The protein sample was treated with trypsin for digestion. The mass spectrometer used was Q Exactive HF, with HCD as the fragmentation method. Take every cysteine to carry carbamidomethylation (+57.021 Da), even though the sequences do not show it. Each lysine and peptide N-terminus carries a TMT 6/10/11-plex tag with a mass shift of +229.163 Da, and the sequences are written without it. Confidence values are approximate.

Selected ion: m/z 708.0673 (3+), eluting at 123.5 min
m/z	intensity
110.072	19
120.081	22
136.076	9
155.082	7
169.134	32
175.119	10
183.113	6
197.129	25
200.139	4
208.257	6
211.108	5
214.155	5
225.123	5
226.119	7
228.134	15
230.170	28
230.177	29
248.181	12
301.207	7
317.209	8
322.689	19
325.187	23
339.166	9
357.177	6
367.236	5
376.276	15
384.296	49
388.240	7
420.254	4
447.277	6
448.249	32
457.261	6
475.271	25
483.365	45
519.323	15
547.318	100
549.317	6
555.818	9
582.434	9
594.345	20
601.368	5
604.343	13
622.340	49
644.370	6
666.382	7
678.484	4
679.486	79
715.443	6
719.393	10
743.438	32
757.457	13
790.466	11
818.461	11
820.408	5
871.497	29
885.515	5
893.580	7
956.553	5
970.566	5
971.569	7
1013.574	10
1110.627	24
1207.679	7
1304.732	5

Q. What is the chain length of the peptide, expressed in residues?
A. It has 19 residues.

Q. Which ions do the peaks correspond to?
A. 175.119: y_1 +R | 601.368: y_5 | 757.457: y_7 +GV | 885.515: y_8 +Q | 956.553: y_9 +A | 1013.574: y_10 +G | 1110.627: y_11 +P | 555.818: y_11^2 | 1207.679: y_12 +P | 604.343: y_12^2 | 1304.732: y_13 +P | 301.207: b_1 +A | 388.240: b_2 +S | 475.271: b_3 +S | 622.340: b_4 +F | 719.393: b_5 +P | 818.461: b_6 +V | 457.261: b_3-H2O | 447.277: a_3 | 594.345: a_4 | 790.466: a_6 | 226.119: int PGA | 228.134: int GVA | 357.177: int GVAE | 120.081: imm(F) | 230.170: cleaved tag

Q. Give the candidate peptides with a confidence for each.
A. ASSFPVPPPGAQGVAELLR
Probability: 99%

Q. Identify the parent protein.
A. Malonyl-CoA-acyl carrier protein transacylase, mitochondrial (MCAT, Q8IVS2), residues 22 to 40.

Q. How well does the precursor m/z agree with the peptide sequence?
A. Expected m/z 708.0668; deviation +0.7 ppm.